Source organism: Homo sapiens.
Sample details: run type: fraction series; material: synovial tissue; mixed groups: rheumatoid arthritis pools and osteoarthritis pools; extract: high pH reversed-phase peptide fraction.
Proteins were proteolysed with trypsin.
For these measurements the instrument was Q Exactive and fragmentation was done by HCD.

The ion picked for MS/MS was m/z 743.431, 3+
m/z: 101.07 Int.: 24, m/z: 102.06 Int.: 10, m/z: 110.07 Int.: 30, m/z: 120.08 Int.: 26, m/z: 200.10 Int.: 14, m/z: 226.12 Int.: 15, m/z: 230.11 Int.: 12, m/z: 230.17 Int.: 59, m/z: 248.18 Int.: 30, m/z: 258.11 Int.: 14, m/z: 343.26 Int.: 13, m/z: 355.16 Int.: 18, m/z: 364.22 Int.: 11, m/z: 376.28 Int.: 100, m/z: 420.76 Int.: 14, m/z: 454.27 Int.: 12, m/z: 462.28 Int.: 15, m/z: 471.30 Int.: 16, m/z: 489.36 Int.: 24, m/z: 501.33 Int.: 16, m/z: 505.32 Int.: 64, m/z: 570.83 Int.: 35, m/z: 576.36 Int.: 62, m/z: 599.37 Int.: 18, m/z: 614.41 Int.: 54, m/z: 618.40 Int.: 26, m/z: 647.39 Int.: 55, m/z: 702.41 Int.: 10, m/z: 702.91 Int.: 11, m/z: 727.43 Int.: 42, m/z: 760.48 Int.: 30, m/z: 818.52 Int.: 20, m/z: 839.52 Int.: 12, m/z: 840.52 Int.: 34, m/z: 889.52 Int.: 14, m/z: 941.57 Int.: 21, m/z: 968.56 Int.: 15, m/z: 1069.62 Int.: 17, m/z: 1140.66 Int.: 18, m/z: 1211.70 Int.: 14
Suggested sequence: (tmt)-LQQQLTQAAQELAAEK(tmt)
Estimated probability: 0.99
Other possibilities: none found
Chemical formula: C91[13C]8H168N24[15N]2O31; Calculated monoisotopic mass: 2227.2578 Da; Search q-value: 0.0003; Protein's organism: Homo sapiens
Fragment ions: 101.07: imm Q, 102.06: imm E, 200.10: QA internal, 230.11: TQ internal, 230.17: whole tag, 258.11: QE internal, 343.26: b1, 376.28: y1, 505.32: y2, 576.36: y3, 599.37: b3, 647.39: y4, 727.43: b4, 760.48: y5, 840.52: b5, 889.52: y6, 941.57: b6, 1069.62: b7, 1140.66: b8, 1211.70: b9